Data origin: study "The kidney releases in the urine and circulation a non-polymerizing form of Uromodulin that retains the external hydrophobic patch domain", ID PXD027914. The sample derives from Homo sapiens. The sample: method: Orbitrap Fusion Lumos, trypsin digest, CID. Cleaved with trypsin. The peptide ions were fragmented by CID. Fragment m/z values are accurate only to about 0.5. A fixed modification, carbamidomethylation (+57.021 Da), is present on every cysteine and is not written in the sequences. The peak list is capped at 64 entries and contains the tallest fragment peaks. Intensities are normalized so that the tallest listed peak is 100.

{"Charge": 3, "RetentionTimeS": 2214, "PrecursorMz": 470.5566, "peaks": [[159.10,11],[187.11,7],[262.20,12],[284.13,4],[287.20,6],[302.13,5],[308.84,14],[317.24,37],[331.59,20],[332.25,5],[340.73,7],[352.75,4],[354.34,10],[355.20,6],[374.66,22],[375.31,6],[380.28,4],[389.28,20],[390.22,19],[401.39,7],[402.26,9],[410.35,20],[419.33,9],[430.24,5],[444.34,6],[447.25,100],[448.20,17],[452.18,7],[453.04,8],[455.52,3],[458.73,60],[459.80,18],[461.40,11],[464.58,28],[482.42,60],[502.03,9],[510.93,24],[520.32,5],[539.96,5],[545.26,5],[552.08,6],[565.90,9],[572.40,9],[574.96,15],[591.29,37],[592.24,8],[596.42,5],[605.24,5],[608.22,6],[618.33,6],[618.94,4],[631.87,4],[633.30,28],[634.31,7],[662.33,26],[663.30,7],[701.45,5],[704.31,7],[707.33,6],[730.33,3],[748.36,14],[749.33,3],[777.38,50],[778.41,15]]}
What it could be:
* RN(deam)FTAADWGQSR, 95%
Elemental formula: C60H88N20O20
Explained intensity: 69%
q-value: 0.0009
Protein's organism: Homo sapiens
Order not shown by the fragments: R1-F3, S11-R12
Fragment ions:
mz,ion
159.10,imm W
262.20,y2
317.24,y5^2
331.59,b6^2
374.66,y6^2
389.28,b7^2
390.22,y3
410.35,y7^2
419.33,b3
430.24,y4-NH3
447.25,y4
448.20,y4 iso1
464.58,parent-H2O^3
482.42,b8^2
510.93,b9^2
520.32,b4
565.90,b10-H2O^2
574.96,b10^2
591.29,b5
592.24,b5 iso1
633.30,y5
634.31,y5 iso1
662.33,b6
663.30,b6 iso1
730.33,y6-H2O
748.36,y6
749.33,y6 iso1
777.38,b7
778.41,b7 iso1